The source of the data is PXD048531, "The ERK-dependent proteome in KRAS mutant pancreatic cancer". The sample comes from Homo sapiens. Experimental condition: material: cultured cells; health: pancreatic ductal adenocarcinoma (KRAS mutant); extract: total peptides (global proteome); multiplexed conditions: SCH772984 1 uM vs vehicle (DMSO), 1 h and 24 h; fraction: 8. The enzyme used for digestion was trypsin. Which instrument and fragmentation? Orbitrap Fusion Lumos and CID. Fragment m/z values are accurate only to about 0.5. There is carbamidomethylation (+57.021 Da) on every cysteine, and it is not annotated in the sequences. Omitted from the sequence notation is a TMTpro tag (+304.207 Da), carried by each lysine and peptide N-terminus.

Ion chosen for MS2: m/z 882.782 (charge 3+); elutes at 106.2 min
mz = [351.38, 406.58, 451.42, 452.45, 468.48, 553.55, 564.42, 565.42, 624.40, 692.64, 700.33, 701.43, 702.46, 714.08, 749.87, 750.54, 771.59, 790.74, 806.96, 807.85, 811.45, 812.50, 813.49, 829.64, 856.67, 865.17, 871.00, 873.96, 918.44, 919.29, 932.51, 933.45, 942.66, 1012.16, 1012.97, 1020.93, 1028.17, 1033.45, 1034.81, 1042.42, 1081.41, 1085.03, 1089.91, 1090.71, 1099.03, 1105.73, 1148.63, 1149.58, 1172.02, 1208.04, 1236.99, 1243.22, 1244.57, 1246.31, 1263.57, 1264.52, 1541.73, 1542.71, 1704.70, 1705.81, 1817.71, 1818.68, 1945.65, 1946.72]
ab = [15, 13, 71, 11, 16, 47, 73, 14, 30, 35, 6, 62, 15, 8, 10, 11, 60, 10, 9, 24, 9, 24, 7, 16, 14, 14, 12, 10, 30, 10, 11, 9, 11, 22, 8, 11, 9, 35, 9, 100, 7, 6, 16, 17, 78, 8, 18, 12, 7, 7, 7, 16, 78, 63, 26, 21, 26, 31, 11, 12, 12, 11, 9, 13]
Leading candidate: YGVFFDDDYDYLQHLK - confident
Formula: C113[13C]14H178N22[15N]4O35; Taxon: Homo sapiens; Stretches of unproven order: G2-V3
Labelled peaks:
351.38,y3++
451.42,y1
452.45,y1 iso1
468.48,b1
553.55,y6++
564.42,y2
565.42,y2 iso1
624.40,b3
692.64,y8++
701.43,y3
702.46,y3 iso1
714.08,b9++
749.87,y9++
771.59,b10++ or b4
807.85,y10++
811.45,y4-H2O
812.50,y4-NH3
813.49,y4-NH3 iso1
829.64,y4
865.17,y11++
918.44,b5
919.29,b5 iso1
942.66,y5
1012.16,y13++
1033.45,b6
1042.42,b14++
1105.73,y6
1148.63,b7
1149.58,b7 iso1
1263.57,b8
1264.52,b8 iso1
1541.73,b10
1542.71,b10 iso1
1704.70,b11
1705.81,b11 iso1
1817.71,b12
1818.68,b12 iso1